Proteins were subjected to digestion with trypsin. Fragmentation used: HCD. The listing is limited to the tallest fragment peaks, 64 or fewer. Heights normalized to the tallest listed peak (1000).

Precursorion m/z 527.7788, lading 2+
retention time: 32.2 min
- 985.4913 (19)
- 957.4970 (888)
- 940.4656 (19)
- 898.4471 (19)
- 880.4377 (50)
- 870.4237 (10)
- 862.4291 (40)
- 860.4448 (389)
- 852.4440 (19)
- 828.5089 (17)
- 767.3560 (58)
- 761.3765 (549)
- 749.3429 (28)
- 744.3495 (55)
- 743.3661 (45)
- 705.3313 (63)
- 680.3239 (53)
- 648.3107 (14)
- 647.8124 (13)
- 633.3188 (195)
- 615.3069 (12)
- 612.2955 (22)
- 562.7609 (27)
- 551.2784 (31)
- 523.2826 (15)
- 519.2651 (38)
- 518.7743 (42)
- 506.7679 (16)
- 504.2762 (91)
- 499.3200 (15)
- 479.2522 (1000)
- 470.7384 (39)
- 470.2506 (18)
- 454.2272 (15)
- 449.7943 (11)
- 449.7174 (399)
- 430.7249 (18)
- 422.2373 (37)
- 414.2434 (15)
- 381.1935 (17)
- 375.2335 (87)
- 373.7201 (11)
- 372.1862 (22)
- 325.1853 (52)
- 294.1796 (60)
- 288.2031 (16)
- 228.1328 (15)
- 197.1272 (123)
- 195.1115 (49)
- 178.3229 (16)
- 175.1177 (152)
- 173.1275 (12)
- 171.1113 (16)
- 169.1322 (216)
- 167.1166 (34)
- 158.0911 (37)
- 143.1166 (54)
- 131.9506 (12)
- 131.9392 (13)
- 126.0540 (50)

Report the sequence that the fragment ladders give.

The precursor ion at m/z 527.7788 carries charge 2+, so its neutral mass is 1053.543 Da.

Stepping through the y ions from the C-terminus, beginning from water plus a proton (19.018):
y1 175.1177: +156.0999 = R
y2 288.2031: +113.0854 = L/I
y3 375.2335: +87.0304 = S
y4 504.2762: +129.0427 = E
y5 633.3188: +129.0426 = E
y6 761.3765: +128.0577 = Q
y7 860.4448: +99.0683 = V
y8 957.4970: +97.0522 = P
Between the last y ion and the whole peptide (MH+): 97.05 = P

b ions read from the N-terminal end; the starting point is a proton (1.007):
b2 195.1115: +194.1042 = possibly P + P
b3 294.1796: +99.0681 = V
b4 422.2373: +128.0577 = Q
b5 551.2784: +129.0411 = E
b6 680.3239: +129.0455 = E
b7 767.3560: +87.0321 = S
b8 880.4377: +113.0817 = L/I
Subtract the last b ion from the whole peptide (MH+, less water): 156.10 = R

We match the spectrum to PPVQEESIR, calculated mass 1053.545 Da. Note that the steps do not separate L from I.

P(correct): 0.99
Annotation: 175.1177 = y1; 288.2031 = y2; 375.2335 = y3; 504.2762 = y4; 633.3188 = y5; 761.3765 = y6; 381.1935 = y6²⁺; 860.4448 = y7; 430.7249 = y7²⁺; 957.4970 = y8; 479.2522 = y8²⁺; 195.1115 = b2; 294.1796 = b3; 422.2373 = b4; 551.2784 = b5; 680.3239 = b6; 767.3560 = b7; 880.4377 = b8; 158.0911 = y1-NH3; 615.3069 = y5-H2O; 743.3661 = y6-H2O; 744.3495 = y6-NH3; 372.1862 = y6-H2O²⁺; 940.4656 = y8-NH3; 470.2506 = y8-H2O²⁺; 470.7384 = y8-NH3²⁺; 749.3429 = b7-H2O; 862.4291 = b8-H2O; 167.1166 = a2; 523.2826 = a5; 852.4440 = a8; 518.7743 = prec-H2O²⁺; 519.2651 = prec-NH3²⁺; 169.1322 = internal PV-CO; 197.1272 = internal PV; 228.1328 = internal VQ; 325.1853 = internal PVQ; 454.2272 = internal PVQE